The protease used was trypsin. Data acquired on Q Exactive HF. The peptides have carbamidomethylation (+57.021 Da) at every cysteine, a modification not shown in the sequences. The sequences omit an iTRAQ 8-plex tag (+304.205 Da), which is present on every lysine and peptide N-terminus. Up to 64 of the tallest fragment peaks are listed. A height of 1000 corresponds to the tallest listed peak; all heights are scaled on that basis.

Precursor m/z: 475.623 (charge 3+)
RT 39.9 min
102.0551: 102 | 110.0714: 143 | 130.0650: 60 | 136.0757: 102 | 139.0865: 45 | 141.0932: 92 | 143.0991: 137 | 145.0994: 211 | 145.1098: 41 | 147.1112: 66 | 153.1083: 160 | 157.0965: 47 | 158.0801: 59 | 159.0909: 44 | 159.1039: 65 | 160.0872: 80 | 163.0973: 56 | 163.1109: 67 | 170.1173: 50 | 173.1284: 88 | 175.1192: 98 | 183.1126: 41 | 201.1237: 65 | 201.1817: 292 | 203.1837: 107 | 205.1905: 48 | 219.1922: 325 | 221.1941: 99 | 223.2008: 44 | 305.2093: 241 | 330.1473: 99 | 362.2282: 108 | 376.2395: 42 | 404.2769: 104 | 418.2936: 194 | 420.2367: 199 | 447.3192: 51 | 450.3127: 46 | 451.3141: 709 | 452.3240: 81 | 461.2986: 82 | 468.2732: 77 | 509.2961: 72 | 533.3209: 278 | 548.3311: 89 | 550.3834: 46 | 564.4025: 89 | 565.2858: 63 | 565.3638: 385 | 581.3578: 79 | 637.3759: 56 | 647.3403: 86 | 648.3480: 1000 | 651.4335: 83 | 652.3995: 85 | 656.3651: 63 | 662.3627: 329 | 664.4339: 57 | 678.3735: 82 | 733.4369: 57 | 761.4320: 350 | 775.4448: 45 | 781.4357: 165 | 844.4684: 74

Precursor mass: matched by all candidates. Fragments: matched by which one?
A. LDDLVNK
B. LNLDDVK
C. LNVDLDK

Result: A, LDDLVNK. Matching the b and y ions to the spectrum gives 7 for A, 3 for B and 2 for C.

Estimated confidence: 95%
What each peak is: {"tag ion": 305.2093, "b1": 418.2936, "y1": 451.3141, "b2": 533.3209, "y2-NH3": 548.3311, "y2": 565.3638, "b3": 648.3480, "y3": 664.4339, "a4": 733.4369, "b4": 761.4320}